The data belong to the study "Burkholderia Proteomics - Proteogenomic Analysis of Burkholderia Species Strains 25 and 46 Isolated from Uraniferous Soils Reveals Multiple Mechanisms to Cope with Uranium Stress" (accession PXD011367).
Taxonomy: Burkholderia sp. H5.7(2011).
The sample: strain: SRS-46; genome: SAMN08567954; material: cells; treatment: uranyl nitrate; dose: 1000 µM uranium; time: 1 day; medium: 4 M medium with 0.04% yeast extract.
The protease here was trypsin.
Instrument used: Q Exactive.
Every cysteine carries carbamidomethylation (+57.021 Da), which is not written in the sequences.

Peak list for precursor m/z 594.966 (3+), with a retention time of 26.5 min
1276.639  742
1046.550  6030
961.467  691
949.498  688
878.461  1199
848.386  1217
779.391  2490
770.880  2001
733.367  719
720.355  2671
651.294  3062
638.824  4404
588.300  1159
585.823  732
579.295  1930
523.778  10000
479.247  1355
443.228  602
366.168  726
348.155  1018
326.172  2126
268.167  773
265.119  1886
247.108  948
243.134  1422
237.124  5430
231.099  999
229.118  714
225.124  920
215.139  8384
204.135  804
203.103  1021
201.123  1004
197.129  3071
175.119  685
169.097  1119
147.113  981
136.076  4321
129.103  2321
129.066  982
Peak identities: {"y1": 147.113, "y2": 204.135, "y5": 479.247, "y7": 651.294, "y8": 779.391, "y9": 878.461, "y10": 949.498, "y11": 1046.550, "y11^2+": 523.778, "y12^2+": 588.300, "y13": 1276.639, "y13^2+": 638.824, "y14^2+": 720.355, "y15^2+": 770.880, "b2": 243.134, "y1-18": 129.103, "y12-18^2+": 579.295, "b2-18": 225.124, "b3-18": 326.172, "a2": 215.139, "int(PA)": 169.097, "int(TE-28)": 203.103, "int(TE)": 231.099, "int(TY-28)": 237.124, "int(TY-18)": 247.108, "int(TY)": 265.119, "int(PAV)": 268.167, "int(TYT-18)": 348.155, "int(TYT)": 366.168, "Y immonium": 136.076}
Peptide: EITYTEPAVKGDTSSGK (confidence 0.99)
Mods: none
Theoretical neutral mass: 1781.8683 Da
Share of listed intensity explained: 88%
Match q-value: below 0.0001
Neutral mass: 1781.876 Da
Stretches of unproven order: E1-I2, G11-D12, T13-S15